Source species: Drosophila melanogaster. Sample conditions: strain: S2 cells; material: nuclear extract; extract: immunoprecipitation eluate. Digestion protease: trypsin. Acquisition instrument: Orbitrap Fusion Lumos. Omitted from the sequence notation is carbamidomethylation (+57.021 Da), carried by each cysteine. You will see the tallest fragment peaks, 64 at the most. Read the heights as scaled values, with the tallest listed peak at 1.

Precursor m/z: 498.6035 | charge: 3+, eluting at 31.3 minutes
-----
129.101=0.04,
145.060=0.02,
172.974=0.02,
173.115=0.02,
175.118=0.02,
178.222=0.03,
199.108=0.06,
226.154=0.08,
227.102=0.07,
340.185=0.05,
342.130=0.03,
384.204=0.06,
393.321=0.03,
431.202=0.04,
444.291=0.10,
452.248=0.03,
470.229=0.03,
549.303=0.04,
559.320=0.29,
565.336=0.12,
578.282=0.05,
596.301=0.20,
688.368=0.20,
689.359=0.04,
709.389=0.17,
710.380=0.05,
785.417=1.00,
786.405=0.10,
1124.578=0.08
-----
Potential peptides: {"GSPKPEIPEDGVLR": "99%"}
PTMs: none
Formula: C65H108N18O22
Calculated mass: 1492.7886 Da
From protein: LD27185p (GstO2, Q7K206)
Location: 28-41
Fragment ions: {"b(2)": 145.060, "y(1)": 175.118, "int(PE-CO)": 199.108, "int(PK)": 226.154, "int(PE)": 227.102, "int(PEI)": 340.185, "int(PED)": 342.130, "y(7)-H2O++": 384.204, "y(4)": 444.291, "int(PKPE)": 452.248, "y(5)": 559.320, "int(PKPEI)": 565.336, "b(6)-H2O": 578.282, "b(6)": 596.301, "y(6)": 688.368, "b(7)": 709.389, "y(13)-NH3++": 710.380, "y(7)": 785.417, "y(10)": 1124.578}